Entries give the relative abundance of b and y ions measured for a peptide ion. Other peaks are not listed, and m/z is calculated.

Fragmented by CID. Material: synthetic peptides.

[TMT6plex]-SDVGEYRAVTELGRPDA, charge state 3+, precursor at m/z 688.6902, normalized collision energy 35
302.135 5 y3
317.202 2 b1
432.229 31 b2
515.257 3 y5
518.767 9 b7++
531.298 6 b3
588.319 53 b4
603.819 2 b9++
628.341 12 y6
654.343 5 b10++
674.354 100 y12++
717.362 62 b5
718.865 39 b11++
757.384 3 y7
767.386 3 y14++
775.407 8 b12++
803.917 5 b13++
816.921 56 y15++
858.432 8 y8
874.434 9 y16++
880.425 3 b6
881.968 3 b14++
957.500 5 y9
1028.537 8 y10

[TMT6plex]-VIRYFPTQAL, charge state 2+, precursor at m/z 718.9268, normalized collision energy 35
329.239 5 b1
331.198 1 y3
442.323 3 b2
454.781 6 b5++
503.308 6 b6++
529.298 12 y5
553.832 8 b7++
554.811 3 y9++
598.424 5 b3
617.861 100 b8++
653.379 88 b9++
676.366 4 y6
761.487 4 b4
908.556 28 b5
995.531 5 y8
1106.656 7 b7
1108.615 11 y9
1234.715 4 b8
1305.752 1 b9

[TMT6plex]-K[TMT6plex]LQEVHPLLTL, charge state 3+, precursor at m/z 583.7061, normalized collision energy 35
233.150 3 y2
346.234 2 y3
414.789 2 b3++
459.318 100 y4
461.274 3 y8++
479.310 22 b4++
525.303 14 y9++
528.845 20 b5++
556.370 30 y5
597.374 84 b6++
645.900 3 b7++
702.442 37 b8++
758.984 23 b9++
792.498 2 y7
809.508 2 b10++
1056.682 3 b5

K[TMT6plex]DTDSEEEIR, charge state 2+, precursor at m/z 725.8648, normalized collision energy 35
288.203 49 y2
381.685 3 y6++
388.703 2 b5++
417.246 10 y3
453.224 3 b6++
473.292 76 b2
489.722 3 y8++
546.288 27 y4
547.236 19 y9++
574.340 6 b3
582.267 10 b8++
638.809 6 b9++
675.331 3 y5
689.367 100 b4
762.363 87 y6
776.399 7 b5
877.390 7 y7
905.441 17 b6
978.437 30 y8
1034.484 10 b7
1163.526 28 b8
1276.611 8 b9

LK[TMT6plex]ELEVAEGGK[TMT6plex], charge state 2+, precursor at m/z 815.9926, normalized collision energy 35
376.276 53 y1
459.758 1 y7++
471.349 31 b2
506.816 2 b7++
571.337 2 b8++
599.848 8 b9++
600.392 100 b3
628.358 2 b10++
690.398 1 y5
713.476 54 b4
789.467 6 y6
842.518 5 b5
918.509 56 y7
941.587 2 b6
1031.593 64 y8
1160.636 42 y9
1255.710 31 b10

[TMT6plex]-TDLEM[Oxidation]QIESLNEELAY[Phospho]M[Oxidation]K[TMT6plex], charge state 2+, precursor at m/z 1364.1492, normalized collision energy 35
446.245 25 b2
523.311 4 y2
559.329 6 b3
688.371 25 b4
718.341 2 y9++
766.341 10 y3
826.378 2 y11++
835.407 7 b5
837.378 14 y4
946.949 5 y13++
950.462 14 y5
963.465 16 b6
1020.467 3 y14++
1076.550 41 b7
1079.505 6 y6
1084.988 6 y15++
1141.530 18 y16++
1199.044 12 y17++
1205.592 47 b8
1208.547 15 y7
1292.624 35 b9
1322.590 100 y8
1405.708 13 b10
1435.674 9 y9
1519.751 11 b11
1522.706 36 y10
1648.794 10 b12
1651.749 10 y11
1764.833 9 y12
1777.836 15 b13
1890.920 9 b14
1892.891 1 y13
1961.958 8 b15

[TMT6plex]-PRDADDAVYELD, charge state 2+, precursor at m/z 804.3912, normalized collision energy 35
247.129 1 y2
450.225 12 b6++
485.743 4 b7++
535.277 15 b8++
539.235 2 y4
598.351 11 b3
616.809 20 b9++
681.330 100 b10++
709.340 2 y6
737.872 39 b11++
784.415 9 b5
899.442 16 b6
970.479 5 b7
1010.431 1 y9
1069.548 17 b8
1232.611 6 b9
1361.653 6 b10